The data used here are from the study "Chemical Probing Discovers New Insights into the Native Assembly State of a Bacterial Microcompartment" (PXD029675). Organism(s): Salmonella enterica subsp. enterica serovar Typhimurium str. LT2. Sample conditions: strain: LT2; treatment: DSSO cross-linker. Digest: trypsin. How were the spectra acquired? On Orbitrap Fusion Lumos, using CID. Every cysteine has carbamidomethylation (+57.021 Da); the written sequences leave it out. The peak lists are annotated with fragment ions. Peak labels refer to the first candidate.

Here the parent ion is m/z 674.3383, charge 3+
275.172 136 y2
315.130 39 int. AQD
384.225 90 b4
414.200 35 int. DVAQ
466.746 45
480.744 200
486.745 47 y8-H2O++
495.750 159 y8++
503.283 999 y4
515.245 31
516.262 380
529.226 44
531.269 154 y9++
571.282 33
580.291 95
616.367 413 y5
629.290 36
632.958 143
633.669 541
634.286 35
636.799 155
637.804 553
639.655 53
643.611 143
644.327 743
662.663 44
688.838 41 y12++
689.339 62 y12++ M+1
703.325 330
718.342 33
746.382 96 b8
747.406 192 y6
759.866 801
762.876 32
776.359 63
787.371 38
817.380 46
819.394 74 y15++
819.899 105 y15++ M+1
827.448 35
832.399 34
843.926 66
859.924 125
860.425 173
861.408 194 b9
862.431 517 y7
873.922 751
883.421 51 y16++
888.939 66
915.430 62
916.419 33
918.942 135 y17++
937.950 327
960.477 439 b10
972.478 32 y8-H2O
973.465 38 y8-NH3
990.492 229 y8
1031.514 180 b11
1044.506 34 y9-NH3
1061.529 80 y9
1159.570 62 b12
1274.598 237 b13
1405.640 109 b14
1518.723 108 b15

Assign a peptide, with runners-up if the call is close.
ALAQGGFTDVAQDMLN(deam)IQK
Confidence: 0.95